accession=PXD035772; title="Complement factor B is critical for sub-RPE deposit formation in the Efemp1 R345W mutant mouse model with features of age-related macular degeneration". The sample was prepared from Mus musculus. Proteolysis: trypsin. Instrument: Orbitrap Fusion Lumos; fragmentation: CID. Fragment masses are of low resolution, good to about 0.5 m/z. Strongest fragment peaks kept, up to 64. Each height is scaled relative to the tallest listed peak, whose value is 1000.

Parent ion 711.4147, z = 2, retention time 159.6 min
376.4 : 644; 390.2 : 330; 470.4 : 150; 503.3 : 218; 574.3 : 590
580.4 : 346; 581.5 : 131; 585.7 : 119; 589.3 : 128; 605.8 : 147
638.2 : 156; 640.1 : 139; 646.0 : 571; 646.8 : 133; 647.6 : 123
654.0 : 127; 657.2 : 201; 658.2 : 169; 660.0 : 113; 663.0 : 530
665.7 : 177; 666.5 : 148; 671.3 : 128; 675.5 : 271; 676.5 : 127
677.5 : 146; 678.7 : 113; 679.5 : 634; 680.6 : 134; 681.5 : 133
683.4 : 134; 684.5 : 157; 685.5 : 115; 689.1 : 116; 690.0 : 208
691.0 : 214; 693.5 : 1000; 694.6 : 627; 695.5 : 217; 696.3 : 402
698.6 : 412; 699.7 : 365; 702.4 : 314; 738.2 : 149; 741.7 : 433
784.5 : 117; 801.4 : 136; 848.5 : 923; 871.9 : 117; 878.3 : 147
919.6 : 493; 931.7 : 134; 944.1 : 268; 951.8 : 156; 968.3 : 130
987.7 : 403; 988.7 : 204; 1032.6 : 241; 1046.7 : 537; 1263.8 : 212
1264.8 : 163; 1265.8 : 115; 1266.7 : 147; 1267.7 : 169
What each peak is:
y1: 376.4
y5: 848.5
y6: 919.6
y7: 1032.6
b1: 390.2
b2: 503.3
b3: 574.3
b4: 671.3
b5: 784.5
b6: 931.7
b7: 1046.7
prec-H2O 2+: 702.4
Proposed peptide: (tmt)-C(cam)IAPIFDK(tmt)
Match confidence: very high, 99%
PTMs: a TMT 6/10/11-plex tag on the N-terminus, carbamidomethylation on C1 and a TMT 6/10/11-plex tag on K8; Chemical formula: C60[13C]8H110N12[15N]2O16S; Theoretical neutral mass: 1420.8154 Da; Matched intensity: 28%; Bonds covered: 7 of 7; Protein match: Myopalladin (Mypn, Q5DTJ9); Location: 938-945; Stretches of unproven order: none